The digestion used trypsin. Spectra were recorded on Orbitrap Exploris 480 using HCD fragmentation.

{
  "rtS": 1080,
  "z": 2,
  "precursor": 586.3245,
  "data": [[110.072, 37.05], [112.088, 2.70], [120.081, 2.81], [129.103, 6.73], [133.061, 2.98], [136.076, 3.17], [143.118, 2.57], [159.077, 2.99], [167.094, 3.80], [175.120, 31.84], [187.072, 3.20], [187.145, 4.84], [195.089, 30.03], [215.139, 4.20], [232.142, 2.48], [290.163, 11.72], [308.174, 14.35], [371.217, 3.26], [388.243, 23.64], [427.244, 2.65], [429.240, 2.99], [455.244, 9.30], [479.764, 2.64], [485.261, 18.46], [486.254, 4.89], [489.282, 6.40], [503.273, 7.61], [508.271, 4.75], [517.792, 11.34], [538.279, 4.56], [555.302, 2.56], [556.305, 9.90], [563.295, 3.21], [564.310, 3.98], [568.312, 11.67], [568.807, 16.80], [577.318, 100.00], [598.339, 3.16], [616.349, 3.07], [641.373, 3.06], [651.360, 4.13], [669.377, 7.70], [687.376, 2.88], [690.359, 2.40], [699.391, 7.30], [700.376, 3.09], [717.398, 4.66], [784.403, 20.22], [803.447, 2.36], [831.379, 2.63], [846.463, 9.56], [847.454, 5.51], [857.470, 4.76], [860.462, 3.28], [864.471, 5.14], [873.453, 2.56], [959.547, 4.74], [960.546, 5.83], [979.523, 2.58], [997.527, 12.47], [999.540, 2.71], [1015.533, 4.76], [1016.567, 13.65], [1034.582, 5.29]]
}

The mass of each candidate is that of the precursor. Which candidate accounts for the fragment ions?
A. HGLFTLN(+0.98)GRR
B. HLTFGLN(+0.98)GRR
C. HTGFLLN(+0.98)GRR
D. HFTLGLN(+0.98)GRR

A, i.e. HGLFTLN(+0.98)GRR. Matched b and y ions per candidate: 15 for A, 9 for B, 9 for C and 9 for D.

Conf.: 99%
Peak identities:
precursor-H2O²⁺ 577.318
imm H 110.072
y1 175.120
b2 195.089
y3 388.243
b7 784.403
y4-H2O 485.261
b3 308.174
y9-H2O 1016.567
b9 997.527
b3-H2O 290.163
y9²⁺ 517.792
y7-H2O 846.463
b4 455.244
b6 669.377
y4 503.273
y6-H2O 699.391
y8²⁺ 489.282
y7-NH3 847.454
y9 1034.582
y7 864.471
TL-CO internal 187.145
y8-H2O 959.547
y6 717.398
b5-H2O 538.279
TL internal 215.139
b6-H2O 651.360
a2 167.094
y3-NH3 371.217
y6-NH3 700.376
y5 616.349
imm F 120.081
imm R-NH3 112.088
b9-H2O 979.523